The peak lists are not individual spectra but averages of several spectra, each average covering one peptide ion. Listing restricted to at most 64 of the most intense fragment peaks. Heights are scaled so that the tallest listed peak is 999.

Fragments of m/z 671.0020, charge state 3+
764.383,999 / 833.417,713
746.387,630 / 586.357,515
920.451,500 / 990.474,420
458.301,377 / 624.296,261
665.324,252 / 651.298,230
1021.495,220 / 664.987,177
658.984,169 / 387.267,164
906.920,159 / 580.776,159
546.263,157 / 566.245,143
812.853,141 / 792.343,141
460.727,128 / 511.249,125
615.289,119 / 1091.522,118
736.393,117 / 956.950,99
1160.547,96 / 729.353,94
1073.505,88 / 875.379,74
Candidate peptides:
- VVAEHDLPETSSC(cam)QAIVR: firm
Modifications: carbamidomethylation on C13 | Formula: C84H139N25O30S | Matched intensity: 92% | Order taken from the database: A3-D6, P8-E9, I16-R18
Matched peaks: y3 (387.267) | y4 (458.301) | y8²⁺ (460.727) | y9²⁺ (511.249) | b10²⁺ (546.263) | b11-H2O²⁺ (580.776) | y5 (586.357) | y11-H2O²⁺ (615.289) | y11²⁺ (624.296) | b6 (651.298) | precursor-H2O³⁺ (664.987) | precursor-NH3³⁺ (665.324) | y6-NH3 (729.353) | a7 (736.393) | y6 (746.387) | b7 (764.383) | b15²⁺ (812.853) | y7 (833.417) | y16²⁺ (906.920) | y8 (920.451) | b9 (990.474) | y9 (1021.495) | b10-H2O (1073.505) | b10 (1091.522) | b11-H2O (1160.547)

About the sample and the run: The analysed material came from Zea mays. The data were collected using CID fragmentation.